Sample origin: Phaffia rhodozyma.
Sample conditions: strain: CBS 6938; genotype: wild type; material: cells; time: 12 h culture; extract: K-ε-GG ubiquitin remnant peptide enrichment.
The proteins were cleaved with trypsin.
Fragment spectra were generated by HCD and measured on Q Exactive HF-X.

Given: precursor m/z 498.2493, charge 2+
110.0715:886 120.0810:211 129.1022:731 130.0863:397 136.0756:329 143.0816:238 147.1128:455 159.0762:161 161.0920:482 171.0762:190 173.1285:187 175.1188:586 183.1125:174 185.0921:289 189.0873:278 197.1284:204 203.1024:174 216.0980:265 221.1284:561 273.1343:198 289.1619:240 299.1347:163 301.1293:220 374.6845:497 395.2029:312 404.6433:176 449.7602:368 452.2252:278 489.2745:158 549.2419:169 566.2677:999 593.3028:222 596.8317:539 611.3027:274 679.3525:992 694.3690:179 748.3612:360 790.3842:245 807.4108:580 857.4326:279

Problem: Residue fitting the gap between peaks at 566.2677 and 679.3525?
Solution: They sit 113.0848 apart, and that matches leucine or isoleucine (L/I) (residue mass 113.0841).

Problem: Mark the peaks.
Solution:
175.12,y1 +R
289.16,y2 +N
452.23,y3 +Y
566.27,y4 +N
679.35,y5 +L
807.41,y6 +Q
189.09,b2 +TS
549.24,y4-NH3
790.38,y6-NH3
171.08,b2-H2O
299.13,b3-H2O
161.09,a2
136.08,immonium Y

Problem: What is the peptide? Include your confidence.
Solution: TSQLNYNR
Posterior probability: 99%
Could also be: nothing close

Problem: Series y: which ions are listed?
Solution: y1, y2, y3, y4, y5 and y6.

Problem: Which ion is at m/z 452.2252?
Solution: The ion at m/z 452.2252 is y3, corresponding to the last 3 residues (YNR), charge 1+.

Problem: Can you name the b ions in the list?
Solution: b2.